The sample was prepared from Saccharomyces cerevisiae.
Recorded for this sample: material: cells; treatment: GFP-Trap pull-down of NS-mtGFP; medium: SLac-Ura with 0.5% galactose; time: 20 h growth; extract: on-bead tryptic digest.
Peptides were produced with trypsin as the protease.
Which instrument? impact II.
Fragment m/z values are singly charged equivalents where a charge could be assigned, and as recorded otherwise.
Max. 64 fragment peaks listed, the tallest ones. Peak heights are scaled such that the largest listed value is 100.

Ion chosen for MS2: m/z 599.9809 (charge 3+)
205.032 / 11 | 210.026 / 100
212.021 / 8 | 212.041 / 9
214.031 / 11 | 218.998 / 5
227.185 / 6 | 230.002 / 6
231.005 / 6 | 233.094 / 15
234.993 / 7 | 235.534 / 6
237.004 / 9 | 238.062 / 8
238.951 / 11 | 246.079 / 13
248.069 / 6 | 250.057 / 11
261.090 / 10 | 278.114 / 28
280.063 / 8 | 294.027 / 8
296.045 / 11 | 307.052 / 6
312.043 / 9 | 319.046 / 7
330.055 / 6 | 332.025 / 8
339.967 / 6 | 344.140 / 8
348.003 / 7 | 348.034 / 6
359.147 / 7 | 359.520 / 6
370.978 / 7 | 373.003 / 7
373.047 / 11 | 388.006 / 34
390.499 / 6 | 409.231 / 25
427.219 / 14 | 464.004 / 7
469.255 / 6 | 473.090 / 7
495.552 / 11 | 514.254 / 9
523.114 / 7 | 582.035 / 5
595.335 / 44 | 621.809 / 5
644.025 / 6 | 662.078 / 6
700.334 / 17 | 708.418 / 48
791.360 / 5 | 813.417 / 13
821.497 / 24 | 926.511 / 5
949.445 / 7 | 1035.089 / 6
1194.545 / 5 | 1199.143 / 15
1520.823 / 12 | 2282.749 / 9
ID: YNPLTDSWILVSPHR
Conf.: good
Precursor error: -0.1 ppm; Matched intensity: 30%; Bonds covered: 6 of 14; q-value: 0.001; Protein match: Galactose-1-phosphate uridylyltransferase (GAL7, P08431); Position in protein: 16-30; Precursor neutral mass: 1796.921 Da
Ion assignments: 409.23 is y_3 | 595.34 is y_5 | 708.42 is y_6 | 821.50 is y_7 | 1520.82 is y_13 | 278.11 is b_2 | 791.36 is b_7 | 261.09 is b_2-NH3 | 427.22 is PLTD internal | 514.25 is PLTDS internal | 700.33 is PLTDSW internal